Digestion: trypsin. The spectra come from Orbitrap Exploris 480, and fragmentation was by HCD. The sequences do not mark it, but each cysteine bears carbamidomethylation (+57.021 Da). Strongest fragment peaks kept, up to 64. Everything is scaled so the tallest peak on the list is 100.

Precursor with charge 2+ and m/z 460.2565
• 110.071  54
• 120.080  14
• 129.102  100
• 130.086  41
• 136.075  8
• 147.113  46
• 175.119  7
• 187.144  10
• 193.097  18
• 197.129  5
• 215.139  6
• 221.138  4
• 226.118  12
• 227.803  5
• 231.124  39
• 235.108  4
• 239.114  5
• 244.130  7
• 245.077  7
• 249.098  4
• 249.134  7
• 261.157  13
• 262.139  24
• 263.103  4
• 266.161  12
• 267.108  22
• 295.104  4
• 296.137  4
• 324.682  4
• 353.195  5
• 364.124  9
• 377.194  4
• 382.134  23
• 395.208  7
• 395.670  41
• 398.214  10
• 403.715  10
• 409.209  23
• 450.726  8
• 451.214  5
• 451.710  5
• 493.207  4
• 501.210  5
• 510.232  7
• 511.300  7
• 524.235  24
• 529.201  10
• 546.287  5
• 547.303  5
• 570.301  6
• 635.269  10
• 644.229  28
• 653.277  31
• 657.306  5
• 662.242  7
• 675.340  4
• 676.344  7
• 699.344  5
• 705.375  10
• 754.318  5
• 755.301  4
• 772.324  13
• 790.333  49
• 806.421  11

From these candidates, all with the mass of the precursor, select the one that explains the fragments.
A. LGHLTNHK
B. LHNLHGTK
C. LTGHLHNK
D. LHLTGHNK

LTGHLHNK, choice C. Counting the matched b and y ions gives 4 for A, 3 for B, 10 for C and 5 for D.

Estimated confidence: near certain
Ions assigned: {"Imm-H": 110.071, "y1-H2O": 129.102, "y1-NH3": 130.086, "y1": 147.113, "a2": 187.144, "b2-H2O": 197.129, "b2": 215.139, "y2-NH3": 244.130, "y2": 261.157, "internal TGH": 296.137, "y5 2+": 324.682, "y6 2+": 353.195, "y7-NH3 2+": 395.208, "y3": 398.214, "y7 2+": 403.715, "y4": 511.300, "y6": 705.375, "y7": 806.421}
Another precursor seems to contribute: KHEDFDK (2+), giving y2 262.139, b2 266.161, y3 409.209, b4 510.232, y4 524.235, y5 653.277, b6 772.324, y6 790.333